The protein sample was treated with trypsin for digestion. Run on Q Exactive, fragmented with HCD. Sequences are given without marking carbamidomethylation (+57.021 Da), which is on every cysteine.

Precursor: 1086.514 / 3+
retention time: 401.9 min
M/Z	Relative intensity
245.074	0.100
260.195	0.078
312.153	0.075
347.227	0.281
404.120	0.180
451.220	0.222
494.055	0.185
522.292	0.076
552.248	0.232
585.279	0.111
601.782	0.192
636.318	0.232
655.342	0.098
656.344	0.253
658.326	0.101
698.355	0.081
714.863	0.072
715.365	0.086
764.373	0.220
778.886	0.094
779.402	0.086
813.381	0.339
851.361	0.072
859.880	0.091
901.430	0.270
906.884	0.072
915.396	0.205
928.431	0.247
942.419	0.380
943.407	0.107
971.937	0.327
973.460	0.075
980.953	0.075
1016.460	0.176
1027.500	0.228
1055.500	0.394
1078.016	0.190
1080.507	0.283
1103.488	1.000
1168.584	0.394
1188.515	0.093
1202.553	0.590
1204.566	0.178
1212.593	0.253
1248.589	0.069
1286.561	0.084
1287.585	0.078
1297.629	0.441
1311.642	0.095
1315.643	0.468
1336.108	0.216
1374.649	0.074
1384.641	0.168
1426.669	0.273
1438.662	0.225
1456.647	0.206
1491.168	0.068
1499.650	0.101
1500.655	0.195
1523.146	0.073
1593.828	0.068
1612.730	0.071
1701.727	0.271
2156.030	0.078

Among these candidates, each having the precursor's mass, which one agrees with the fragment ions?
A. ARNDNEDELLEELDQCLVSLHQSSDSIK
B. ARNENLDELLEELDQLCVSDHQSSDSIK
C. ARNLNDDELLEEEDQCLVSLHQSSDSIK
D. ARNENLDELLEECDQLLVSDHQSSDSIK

D, peptide ARNENLDELLEECDQLLVSDHQSSDSIK. Matched b and y ions per candidate: 7 for A, 23 for B, 8 for C and 30 for D.

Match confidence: 99%
Fragment assignments: 245.074 is int(DE) | 260.195 is y2 | 347.227 is y3 | 404.120 is int(CDQ) | 451.220 is y8^2 | 552.248 is y10^2 | 585.279 is b5 | 601.782 is y11^2 | 636.318 is y6 | 658.326 is y12^2 | 698.355 is b6 | 714.863 is y13^2 | 715.365 is y13^2 M+1 | 764.373 is y7 | 778.886 is y14^2 | 813.381 is b7 | 851.361 is b14^2 | 901.430 is y8 | 906.884 is b15-17^2 | 915.396 is b15^2 | 942.419 is b8 | 971.937 is b16^2 | 980.953 is y17^2 | 1016.460 is y9 | 1055.500 is b9 | 1078.016 is b18^2 | 1080.507 is p-18^3 | 1103.488 is y10 | 1168.584 is b10 | 1202.553 is y11 | 1297.629 is b11 | 1315.643 is y12 | 1426.669 is b12 | 1491.168 is b26-17^2 | 1499.650 is b26^2 | 1701.727 is b14